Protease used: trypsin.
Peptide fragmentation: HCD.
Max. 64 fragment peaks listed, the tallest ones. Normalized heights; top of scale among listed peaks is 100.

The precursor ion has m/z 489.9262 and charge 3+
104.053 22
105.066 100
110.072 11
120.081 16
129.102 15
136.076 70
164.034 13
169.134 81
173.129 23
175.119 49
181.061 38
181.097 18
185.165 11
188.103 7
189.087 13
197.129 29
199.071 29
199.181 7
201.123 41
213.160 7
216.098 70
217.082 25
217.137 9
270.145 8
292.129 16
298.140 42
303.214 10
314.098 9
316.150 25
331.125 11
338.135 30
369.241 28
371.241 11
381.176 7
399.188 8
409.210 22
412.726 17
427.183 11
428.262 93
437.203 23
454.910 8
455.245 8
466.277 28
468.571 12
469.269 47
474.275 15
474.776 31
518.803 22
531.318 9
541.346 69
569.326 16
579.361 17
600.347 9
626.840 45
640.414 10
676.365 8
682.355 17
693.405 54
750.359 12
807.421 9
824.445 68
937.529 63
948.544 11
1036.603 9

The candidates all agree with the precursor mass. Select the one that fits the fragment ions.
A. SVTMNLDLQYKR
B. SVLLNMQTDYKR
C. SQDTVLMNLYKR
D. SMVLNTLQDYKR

Option C, SQDTVLMNLYKR. Per candidate, the matched b and y ions number 3 for A, 4 for B, 15 for C and 3 for D.

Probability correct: 0.99
Assignments: 104.053 imm. M, 136.076 imm. Y, 173.129 TV-CO internal, 175.119 y1, 185.165 VL-CO internal, 188.103 a2, 189.087 DT-CO internal, 199.071 b2-NH3, 201.123 TV internal, 213.160 VL internal, 216.098 b2, 217.082 DT internal, 298.140 DTV-H2O internal, 303.214 y2, 314.098 b3-NH3, 316.150 DTV internal, 331.125 b3, 412.726 y6²⁺, 466.277 y3, 469.269 y7²⁺, 518.803 y8²⁺, 569.326 y9²⁺, 579.361 y4, 626.840 y10²⁺, 682.355 y11-NH3²⁺, 693.405 y5, 807.421 y6-NH3, 824.445 y6, 937.529 y7, 1036.603 y8